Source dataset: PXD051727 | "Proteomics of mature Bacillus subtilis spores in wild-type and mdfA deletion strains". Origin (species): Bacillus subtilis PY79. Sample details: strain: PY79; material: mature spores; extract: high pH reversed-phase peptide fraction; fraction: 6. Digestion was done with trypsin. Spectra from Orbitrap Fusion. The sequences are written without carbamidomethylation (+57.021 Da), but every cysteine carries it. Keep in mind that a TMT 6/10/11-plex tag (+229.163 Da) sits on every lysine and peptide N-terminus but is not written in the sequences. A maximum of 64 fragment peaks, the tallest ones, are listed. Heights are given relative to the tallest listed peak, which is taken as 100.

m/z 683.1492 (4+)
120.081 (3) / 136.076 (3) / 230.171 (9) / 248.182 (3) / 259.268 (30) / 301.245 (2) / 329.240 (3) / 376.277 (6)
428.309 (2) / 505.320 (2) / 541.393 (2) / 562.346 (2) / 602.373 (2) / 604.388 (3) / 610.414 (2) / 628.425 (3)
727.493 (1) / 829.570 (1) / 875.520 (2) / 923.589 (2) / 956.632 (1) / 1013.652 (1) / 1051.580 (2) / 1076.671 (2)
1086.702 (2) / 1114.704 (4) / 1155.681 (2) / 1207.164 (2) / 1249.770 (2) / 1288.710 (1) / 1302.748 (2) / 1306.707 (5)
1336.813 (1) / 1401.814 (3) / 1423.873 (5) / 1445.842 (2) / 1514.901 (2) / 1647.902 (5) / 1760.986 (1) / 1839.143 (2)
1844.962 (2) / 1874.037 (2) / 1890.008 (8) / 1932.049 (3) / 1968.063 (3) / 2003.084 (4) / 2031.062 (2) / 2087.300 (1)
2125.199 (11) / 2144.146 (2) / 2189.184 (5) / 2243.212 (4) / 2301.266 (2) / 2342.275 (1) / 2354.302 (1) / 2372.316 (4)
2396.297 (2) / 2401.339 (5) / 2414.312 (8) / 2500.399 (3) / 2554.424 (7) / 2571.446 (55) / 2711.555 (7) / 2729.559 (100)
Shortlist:
- VVISVAGNISDSFIKDVEK with a sodium ion in place of a proton (+21.982 Da); the site is not settled (prob. 90%)
From protein: Uncharacterized zinc protease YmxG (ymxG, Q04805)
Organism: Bacillus subtilis
Precursor neutral mass: 2728.568 Da
Peak assignments:
120.081 (3) (imm. F) / 136.076 (3) (unassigned) / 230.171 (9) (cleaved tag) / 248.182 (3) (unassigned) / 259.268 (30) (unassigned) / 301.245 (2) (a1) / 329.240 (3) (b1) / 376.277 (6) (y1)
428.309 (2) (b2) / 505.320 (2) (y2) / 541.393 (2) (b3) / 562.346 (2) (unassigned) / 602.373 (2) (unassigned) / 604.388 (3) (y3) / 610.414 (2) (b4-H2O) / 628.425 (3) (b4)
727.493 (1) (b5) / 829.570 (1) (unassigned) / 875.520 (2) (unassigned) / 923.589 (2) (unassigned) / 956.632 (1) (unassigned) / 1013.652 (1) (unassigned) / 1051.580 (2) (y15 2+) / 1076.671 (2) (y5)
1086.702 (2) (unassigned) / 1114.704 (4) (unassigned) / 1155.681 (2) (unassigned) / 1207.164 (2) (unassigned) / 1249.770 (2) (unassigned) / 1288.710 (1) (b11-H2O) / 1302.748 (2) (unassigned) / 1306.707 (5) (unassigned)
1336.813 (1) (unassigned) / 1401.814 (3) (unassigned) / 1423.873 (5) (unassigned) / 1445.842 (2) (unassigned) / 1514.901 (2) (unassigned) / 1647.902 (5) (y10) / 1760.986 (1) (y11) / 1839.143 (2) (unassigned)
1844.962 (2) (unassigned) / 1874.037 (2) (unassigned) / 1890.008 (8) (unassigned) / 1932.049 (3) (y13) / 1968.063 (3) (unassigned) / 2003.084 (4) (y14) / 2031.062 (2) (unassigned) / 2087.300 (1) (unassigned)
2125.199 (11) (unassigned) / 2144.146 (2) (unassigned) / 2189.184 (5) (y16) / 2243.212 (4) (unassigned) / 2301.266 (2) (unassigned) / 2342.275 (1) (unassigned) / 2354.302 (1) (b18) / 2372.316 (4) (unassigned)
2396.297 (2) (unassigned) / 2401.339 (5) (y18) / 2414.312 (8) (unassigned) / 2500.399 (3) (unassigned) / 2554.424 (7) (unassigned) / 2571.446 (55) (unassigned) / 2711.555 (7) (unassigned) / 2729.559 (100) (parent)